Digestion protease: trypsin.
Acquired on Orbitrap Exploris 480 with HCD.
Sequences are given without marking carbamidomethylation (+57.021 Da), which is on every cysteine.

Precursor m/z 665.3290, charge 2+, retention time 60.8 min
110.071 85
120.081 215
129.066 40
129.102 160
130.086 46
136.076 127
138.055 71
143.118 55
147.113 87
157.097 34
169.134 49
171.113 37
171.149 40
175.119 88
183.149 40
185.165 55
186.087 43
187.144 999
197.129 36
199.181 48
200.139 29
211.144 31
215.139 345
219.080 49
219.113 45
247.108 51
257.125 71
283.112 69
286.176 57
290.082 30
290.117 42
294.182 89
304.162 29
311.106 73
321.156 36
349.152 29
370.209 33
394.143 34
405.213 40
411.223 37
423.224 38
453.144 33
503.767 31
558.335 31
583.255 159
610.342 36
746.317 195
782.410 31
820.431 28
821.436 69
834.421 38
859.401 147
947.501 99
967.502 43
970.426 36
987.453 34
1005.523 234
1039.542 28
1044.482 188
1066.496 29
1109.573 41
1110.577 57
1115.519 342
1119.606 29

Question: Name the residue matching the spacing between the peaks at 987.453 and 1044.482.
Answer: Delta = 57.029; match: glycine (G) (residue mass 57.021).

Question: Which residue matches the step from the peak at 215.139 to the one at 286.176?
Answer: The spacing comes out at 71.037. That corresponds to alanine (A), residue mass 71.037.

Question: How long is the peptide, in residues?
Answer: 11 amino acid residues.

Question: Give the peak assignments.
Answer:
187.144  a(2)
215.139  b(2)
1115.519  y(9)
120.081  immonium F
746.317  y(5)
1044.482  y(8)
129.102  y(1)-18
583.255  y(4)
859.401  y(6)
136.076  immonium Y
294.182  y(2)
147.113  y(1)
257.125  internal AGQ
286.176  b(3)
130.086  y(1)-17
186.087  internal GQ
129.066  internal AG
405.213  y(3)-18
423.224  y(3)
197.129  b(2)-18
970.426  y(7)-17
987.453  y(7)
370.209  internal LAGQ
453.144  internal YCE
290.082  internal CE

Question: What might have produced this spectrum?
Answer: TLAGQLYCEFK
Posterior probability: 0.99
Likely co-fragmented peptide: AM[Oxidation]AAFFDQALAR [z=2] - y(1) 175.119, b(2) 219.080, b(3) 290.117, y(5) 558.335, y(7) 820.431, y(8) 967.502, y(10) 1109.573